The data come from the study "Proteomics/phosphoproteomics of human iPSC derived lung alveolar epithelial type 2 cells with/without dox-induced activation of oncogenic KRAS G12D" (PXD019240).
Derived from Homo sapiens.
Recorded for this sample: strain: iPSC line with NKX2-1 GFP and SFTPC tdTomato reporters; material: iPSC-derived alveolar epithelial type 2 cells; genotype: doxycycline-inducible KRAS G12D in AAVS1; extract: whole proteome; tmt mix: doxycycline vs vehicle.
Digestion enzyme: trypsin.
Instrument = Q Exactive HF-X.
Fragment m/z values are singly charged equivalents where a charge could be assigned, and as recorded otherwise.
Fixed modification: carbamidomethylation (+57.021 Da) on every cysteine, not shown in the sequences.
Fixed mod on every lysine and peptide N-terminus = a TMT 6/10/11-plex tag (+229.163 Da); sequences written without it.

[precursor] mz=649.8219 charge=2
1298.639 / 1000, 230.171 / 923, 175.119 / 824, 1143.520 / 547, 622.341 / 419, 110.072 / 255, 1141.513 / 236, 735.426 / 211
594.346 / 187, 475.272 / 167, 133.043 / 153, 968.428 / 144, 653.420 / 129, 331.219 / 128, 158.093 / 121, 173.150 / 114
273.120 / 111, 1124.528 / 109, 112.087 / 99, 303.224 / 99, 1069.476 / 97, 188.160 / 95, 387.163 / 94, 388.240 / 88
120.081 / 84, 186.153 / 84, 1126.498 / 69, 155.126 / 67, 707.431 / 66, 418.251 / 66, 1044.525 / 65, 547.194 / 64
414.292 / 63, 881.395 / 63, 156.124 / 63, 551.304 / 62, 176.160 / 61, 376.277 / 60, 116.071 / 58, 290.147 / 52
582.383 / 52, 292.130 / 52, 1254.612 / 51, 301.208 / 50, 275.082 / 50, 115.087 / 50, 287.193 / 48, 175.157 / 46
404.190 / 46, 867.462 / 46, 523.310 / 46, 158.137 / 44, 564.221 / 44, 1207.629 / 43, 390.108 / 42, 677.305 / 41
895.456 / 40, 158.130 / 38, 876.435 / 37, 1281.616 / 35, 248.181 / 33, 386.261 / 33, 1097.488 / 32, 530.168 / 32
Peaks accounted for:
175.119  y1
290.147  y2
404.190  y3
564.221  y4
677.305  y5
881.395  y7
968.428  y8
331.219  b1
418.251  b2
475.272  b3
622.341  b4
735.426  b5
895.456  b6
1124.528  b8
158.093  y1-NH3
273.120  y2-NH3
387.163  y3-NH3
547.194  y4-NH3
303.224  a1
594.346  a4
707.431  a5
867.462  a6
1298.639  prec
292.130  internal SGF
390.108  internal CND
112.087  R-NH3 immonium
120.081  F immonium
133.043  C(cam) immonium
230.171  cleaved tag
Top hit: TSGFLCNDR (99%)
Elemental formula: C51[13C]4H88N15[15N]O18S; Calculated monoisotopic mass: 1297.6288 Da; Source protein: Integrin beta-4 (ITGB4, P16144); Residues whose order the peaks leave open: none